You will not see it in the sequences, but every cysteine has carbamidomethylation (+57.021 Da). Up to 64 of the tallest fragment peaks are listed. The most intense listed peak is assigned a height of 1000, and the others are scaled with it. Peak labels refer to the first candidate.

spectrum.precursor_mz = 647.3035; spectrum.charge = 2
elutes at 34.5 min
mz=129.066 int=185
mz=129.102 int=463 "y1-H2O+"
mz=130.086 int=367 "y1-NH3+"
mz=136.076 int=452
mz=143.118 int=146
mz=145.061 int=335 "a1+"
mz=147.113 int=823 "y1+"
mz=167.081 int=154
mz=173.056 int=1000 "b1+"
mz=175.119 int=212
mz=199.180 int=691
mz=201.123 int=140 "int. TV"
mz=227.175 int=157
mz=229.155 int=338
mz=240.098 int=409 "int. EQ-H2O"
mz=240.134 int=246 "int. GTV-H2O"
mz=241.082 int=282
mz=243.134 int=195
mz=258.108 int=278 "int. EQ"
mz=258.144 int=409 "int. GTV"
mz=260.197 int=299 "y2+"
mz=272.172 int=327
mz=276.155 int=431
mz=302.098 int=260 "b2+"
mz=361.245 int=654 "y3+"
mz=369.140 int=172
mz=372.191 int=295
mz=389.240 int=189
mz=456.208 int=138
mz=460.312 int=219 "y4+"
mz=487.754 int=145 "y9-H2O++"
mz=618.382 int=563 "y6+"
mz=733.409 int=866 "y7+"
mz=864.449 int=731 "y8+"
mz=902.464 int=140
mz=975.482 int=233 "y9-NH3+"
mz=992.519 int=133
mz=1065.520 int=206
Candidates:
1. (carb)-EEQMDGTVTLK (secure)
PTMs: carbamylation on the N-terminus
Theoretical neutral mass: 1292.5918 Da
Error: +0.5 ppm
Explained intensity: 64%
Bonds covered: 9 of 10
Protein: DNA damage-binding protein 1 (DDB1, Q16531)
Residues: 288-298

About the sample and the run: Organism of origin: Homo sapiens. Sample conditions: clinical group: histologically normal; time: adult; material: monocytes; extract: basic reversed-phase peptide fractionation; method: basic reversed-phase fractionation, LTQ Orbitrap Elite; fraction: 12. Digest: trypsin. The fragmentation method was HCD.